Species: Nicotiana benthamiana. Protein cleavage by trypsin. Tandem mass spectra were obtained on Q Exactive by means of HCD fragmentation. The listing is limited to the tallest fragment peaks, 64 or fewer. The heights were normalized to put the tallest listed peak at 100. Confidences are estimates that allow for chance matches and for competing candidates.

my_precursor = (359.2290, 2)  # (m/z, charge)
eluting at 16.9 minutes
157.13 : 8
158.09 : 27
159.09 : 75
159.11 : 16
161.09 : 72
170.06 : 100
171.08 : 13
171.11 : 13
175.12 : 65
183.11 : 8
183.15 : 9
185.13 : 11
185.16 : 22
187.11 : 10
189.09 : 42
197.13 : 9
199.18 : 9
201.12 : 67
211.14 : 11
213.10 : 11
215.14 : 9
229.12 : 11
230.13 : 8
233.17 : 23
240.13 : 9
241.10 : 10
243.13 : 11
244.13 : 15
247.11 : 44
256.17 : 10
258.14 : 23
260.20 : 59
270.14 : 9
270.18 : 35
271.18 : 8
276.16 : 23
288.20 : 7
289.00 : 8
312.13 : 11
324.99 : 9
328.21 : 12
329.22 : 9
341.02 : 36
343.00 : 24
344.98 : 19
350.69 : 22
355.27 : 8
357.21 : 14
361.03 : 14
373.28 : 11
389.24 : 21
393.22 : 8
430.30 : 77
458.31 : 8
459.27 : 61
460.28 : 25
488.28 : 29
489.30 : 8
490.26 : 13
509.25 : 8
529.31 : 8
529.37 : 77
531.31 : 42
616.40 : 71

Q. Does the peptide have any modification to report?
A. The answer is no.

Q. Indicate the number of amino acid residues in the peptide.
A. 7 residues.

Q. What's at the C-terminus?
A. Lysine (K)

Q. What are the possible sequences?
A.
1. TSVGLLK, probable, 95%

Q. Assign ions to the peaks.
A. 430.30 (y(4)), 529.37 (y(5)), 161.09 (a(2)), 616.40 (y(6)), 260.20 (y(2)), 189.09 (b(2)), 270.18 (internal-VGL), 244.13 (internal-SVG), 357.21 (internal-SVGL), 171.08 (b(2)-18), 373.28 (y(3)), 270.14 (b(3)-18), 355.27 (y(3)-18)